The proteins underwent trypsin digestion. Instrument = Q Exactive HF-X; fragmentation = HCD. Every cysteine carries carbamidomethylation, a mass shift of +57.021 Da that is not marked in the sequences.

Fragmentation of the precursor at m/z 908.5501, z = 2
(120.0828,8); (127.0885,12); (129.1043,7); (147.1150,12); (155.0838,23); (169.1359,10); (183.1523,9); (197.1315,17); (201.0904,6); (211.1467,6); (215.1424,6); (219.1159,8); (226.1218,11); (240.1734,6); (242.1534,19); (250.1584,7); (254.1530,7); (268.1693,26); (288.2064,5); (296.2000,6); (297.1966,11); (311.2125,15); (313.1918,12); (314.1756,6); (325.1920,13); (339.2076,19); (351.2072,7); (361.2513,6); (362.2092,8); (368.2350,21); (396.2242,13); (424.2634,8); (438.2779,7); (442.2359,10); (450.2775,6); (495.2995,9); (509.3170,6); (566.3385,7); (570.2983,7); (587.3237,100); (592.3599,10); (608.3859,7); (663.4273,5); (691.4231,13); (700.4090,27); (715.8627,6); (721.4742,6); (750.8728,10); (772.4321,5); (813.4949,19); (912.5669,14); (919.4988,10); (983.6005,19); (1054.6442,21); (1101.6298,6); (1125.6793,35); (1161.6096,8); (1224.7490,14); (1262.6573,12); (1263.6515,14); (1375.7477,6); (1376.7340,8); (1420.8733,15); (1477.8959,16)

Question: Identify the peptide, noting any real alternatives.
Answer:
1. GPLAGPVVAAAVILPQNTK, very high, 99%

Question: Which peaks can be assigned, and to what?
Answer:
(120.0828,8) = unknown; (127.0885,12) = a2; (129.1043,7) = y1-H2O; (147.1150,12) = y1; (155.0838,23) = b2; (169.1359,10) = internal-PV-CO; (183.1523,9) = internal-PL-CO; (197.1315,17) = internal-PV; (201.0904,6) = unknown; (211.1467,6) = internal-PL; (215.1424,6) = unknown; (219.1159,8) = unknown; (226.1218,11) = internal-PQ; (240.1734,6) = a3; (242.1534,19) = internal-LAG; (250.1584,7) = b3-H2O; (254.1530,7) = internal-GPV; (268.1693,26) = b3; (288.2064,5) = unknown; (296.2000,6) = internal-PVV; (297.1966,11) = unknown; (311.2125,15) = a4; (313.1918,12) = internal-VAAA; (314.1756,6) = unknown; (325.1920,13) = internal-AGPV; (339.2076,19) = b4; (351.2072,7) = unknown; (361.2513,6) = unknown; (362.2092,8) = y3; (368.2350,21) = unknown; (396.2242,13) = unknown; (424.2634,8) = unknown; (438.2779,7) = internal-PVVAA; (442.2359,10) = unknown; (450.2775,6) = unknown; (495.2995,9) = unknown; (509.3170,6) = internal-PVVAAA; (566.3385,7) = unknown; (570.2983,7) = y5-NH3; (587.3237,100) = y5; (592.3599,10) = b7; (608.3859,7) = unknown; (663.4273,5) = a8; (691.4231,13) = b8; (700.4090,27) = y6; (715.8627,6) = unknown; (721.4742,6) = unknown; (750.8728,10) = unknown; (772.4321,5) = unknown; (813.4949,19) = y7; (912.5669,14) = y8; (919.4988,10) = unknown; (983.6005,19) = y9; (1054.6442,21) = y10; (1101.6298,6) = unknown; (1125.6793,35) = y11; (1161.6096,8) = unknown; (1224.7490,14) = y12; (1262.6573,12) = unknown; (1263.6515,14) = unknown; (1375.7477,6) = unknown; (1376.7340,8) = unknown; (1420.8733,15) = y14; (1477.8959,16) = y15